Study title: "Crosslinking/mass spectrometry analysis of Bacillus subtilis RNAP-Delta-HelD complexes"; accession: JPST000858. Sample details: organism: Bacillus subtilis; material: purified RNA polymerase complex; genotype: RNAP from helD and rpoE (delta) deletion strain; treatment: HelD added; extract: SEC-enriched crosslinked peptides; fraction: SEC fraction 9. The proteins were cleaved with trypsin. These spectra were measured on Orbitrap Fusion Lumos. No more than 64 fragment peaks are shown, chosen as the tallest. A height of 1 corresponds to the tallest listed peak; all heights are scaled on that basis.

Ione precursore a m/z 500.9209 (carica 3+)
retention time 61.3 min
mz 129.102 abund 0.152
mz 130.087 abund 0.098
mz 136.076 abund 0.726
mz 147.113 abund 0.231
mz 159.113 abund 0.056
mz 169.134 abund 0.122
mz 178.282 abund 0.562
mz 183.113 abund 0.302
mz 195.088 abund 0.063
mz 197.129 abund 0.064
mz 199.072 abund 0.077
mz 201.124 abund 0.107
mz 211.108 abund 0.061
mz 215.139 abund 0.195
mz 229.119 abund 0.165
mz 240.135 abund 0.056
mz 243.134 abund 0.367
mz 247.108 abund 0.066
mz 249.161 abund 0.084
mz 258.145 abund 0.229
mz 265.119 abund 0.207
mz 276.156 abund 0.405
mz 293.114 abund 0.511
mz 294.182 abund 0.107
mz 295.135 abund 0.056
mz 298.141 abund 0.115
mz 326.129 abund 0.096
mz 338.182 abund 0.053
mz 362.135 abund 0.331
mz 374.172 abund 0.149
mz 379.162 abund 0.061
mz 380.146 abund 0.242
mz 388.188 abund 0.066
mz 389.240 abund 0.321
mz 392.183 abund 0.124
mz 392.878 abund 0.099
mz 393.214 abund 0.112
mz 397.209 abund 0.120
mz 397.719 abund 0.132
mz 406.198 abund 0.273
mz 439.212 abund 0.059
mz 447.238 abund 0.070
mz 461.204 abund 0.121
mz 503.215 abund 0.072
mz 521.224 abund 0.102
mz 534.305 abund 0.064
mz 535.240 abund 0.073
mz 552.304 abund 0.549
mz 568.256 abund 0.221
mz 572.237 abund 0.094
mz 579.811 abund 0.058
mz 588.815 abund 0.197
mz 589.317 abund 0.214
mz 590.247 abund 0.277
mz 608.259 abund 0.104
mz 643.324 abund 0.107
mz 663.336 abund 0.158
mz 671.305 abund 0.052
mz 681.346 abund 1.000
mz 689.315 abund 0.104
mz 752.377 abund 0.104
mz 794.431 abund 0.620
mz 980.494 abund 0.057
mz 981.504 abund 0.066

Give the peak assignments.
m/z 147.113: y1
m/z 276.156: y2
m/z 389.240: y3
m/z 552.304: y4
m/z 681.346: y5
m/z 794.431: y6
m/z 397.719: y6^2+
m/z 229.119: b2
m/z 392.183: b3
m/z 521.224: b4
m/z 608.259: b5
m/z 129.102: y1-18
m/z 130.087: y1-17
m/z 258.145: y2-18
m/z 663.336: y5-18
m/z 211.108: b2-18
m/z 374.172: b3-18
m/z 503.215: b4-18
m/z 590.247: b5-18
m/z 689.315: b6-18
m/z 201.124: a2
m/z 215.139: IE-28 internal
m/z 243.134: IE internal
m/z 265.119: YE-28 internal
m/z 293.114: YE internal
m/z 362.135: YES-18 internal
m/z 380.146: YES internal
m/z 388.188: IEY-18 internal
m/z 406.198: IEY internal
m/z 535.240: EYIE internal
m/z 136.076: Y immonium

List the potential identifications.
EVYESVIEYIEK
Confidence: 0.99

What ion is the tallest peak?
m/z 681.346 corresponds to y5, i.e. the last 5 residues (EYIEK), charge 1+.

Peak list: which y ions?
y1, y2, y3, y4, y5 and y6.

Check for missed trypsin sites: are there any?
None.